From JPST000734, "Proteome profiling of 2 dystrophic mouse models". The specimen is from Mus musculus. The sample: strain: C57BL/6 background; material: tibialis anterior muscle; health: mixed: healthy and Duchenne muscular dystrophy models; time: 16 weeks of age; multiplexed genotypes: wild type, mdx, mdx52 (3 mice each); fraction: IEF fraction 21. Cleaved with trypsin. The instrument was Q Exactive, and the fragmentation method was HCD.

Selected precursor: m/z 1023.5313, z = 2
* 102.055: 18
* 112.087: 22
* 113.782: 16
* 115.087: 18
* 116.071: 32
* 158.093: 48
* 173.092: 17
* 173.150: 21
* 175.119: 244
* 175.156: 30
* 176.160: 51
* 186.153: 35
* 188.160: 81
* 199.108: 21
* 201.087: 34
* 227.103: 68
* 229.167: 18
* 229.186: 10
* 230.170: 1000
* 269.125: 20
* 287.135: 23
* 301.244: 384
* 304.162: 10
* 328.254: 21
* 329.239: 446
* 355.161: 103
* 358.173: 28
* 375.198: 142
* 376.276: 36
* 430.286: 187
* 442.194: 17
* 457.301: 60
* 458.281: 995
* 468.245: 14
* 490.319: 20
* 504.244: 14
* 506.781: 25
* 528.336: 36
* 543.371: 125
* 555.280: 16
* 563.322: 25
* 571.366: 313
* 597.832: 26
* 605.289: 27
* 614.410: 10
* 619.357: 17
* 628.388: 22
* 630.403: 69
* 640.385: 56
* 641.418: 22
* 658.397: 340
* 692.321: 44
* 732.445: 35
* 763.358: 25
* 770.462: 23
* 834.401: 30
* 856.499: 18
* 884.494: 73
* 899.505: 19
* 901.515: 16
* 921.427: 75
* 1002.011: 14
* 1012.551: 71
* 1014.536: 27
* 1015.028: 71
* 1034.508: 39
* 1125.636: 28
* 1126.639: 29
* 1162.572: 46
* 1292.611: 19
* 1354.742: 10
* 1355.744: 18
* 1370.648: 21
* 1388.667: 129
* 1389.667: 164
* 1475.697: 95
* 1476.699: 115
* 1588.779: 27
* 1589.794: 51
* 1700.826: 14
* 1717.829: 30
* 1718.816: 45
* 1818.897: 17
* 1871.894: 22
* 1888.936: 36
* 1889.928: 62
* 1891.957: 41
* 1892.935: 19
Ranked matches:
#1 (tmt)-VEISPEQLSAASTEAER - 99%
Modifications: a TMT 6/10/11-plex tag on the N-terminus
Formula: C83[13C]4H145N22[15N]O33
Precursor error: +0.0 ppm
Explained intensity: 85%
Cleavages seen: 15 of 16
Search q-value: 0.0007
Organism: Mus musculus
Neutral mass: 2045.048 Da
Stretches of unproven order: P5-E6
Interpreted peaks:
230.170: intact tag
458.281: b2
329.239: b1
301.244: a1
658.397: b4
571.366: b3
175.119: y1
430.286: a2
1389.667: y13 iso1
375.198: y3
1388.667: y13
543.371: a3
1476.699: y14 iso1
355.161: int. PEQ
1475.697: y14
921.427: y9
884.494: b6
1015.028: prec-NH3 2+
1012.551: b7
630.403: a4
227.103: int. PE
640.385: b4-H2O
1589.794: y15 iso1
158.093: y1-NH3
1162.572: y11
692.321: y6
1034.508: y10
201.087: int. EA
834.401: y8
1717.829: y16
1126.639: b8 iso1
358.173: y3-NH3
1125.636: b8
1588.779: y15
605.289: y5
763.358: y7
287.135: y2-NH3
112.087: immonium R-NH3
1370.648: y13-H2O
199.108: int. PE-CO
856.499: a6
102.055: immonium E
173.092: int. EA-CO
442.194: int. SPEQ
555.280: int. PEQLS
504.244: y4
468.245: int. PEQL
304.162: y2
1354.742: b11